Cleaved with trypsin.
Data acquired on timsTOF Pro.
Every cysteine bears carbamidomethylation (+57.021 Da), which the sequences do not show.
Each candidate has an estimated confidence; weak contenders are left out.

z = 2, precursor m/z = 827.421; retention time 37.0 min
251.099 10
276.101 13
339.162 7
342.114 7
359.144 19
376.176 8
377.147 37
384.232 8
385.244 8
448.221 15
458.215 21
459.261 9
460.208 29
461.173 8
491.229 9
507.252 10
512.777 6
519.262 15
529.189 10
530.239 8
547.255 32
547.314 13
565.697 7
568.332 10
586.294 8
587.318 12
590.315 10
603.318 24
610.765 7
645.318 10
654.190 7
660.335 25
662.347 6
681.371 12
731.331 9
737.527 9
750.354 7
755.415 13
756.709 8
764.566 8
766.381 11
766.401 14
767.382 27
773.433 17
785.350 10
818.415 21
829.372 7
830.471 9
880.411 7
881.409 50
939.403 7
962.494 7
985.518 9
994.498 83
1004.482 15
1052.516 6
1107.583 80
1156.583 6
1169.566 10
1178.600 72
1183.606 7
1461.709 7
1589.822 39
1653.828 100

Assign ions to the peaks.
m/z 459.261: y4
m/z 603.318: y6
m/z 766.381: y7
m/z 881.409: y8
m/z 994.498: y9
m/z 1107.583: y10
m/z 1178.600: y11
m/z 276.101: b2
m/z 377.147: b3
m/z 547.255: b5
m/z 660.335: b6
m/z 773.433: b7
m/z 384.232: y3-H2O
m/z 586.294: y6-NH3
m/z 359.144: b3-H2O
m/z 458.215: b4-H2O
m/z 755.415: b7-H2O
m/z 1461.709: b14-H2O
m/z 519.262: a5
m/z 818.415: prec-H2O²⁺
m/z 1653.828: prec
m/z 385.244: int TVAL

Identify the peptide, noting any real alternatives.
M[+15.9949]QTVALIDYGSGNLR
How sure: 99%
Alternatives: none in contention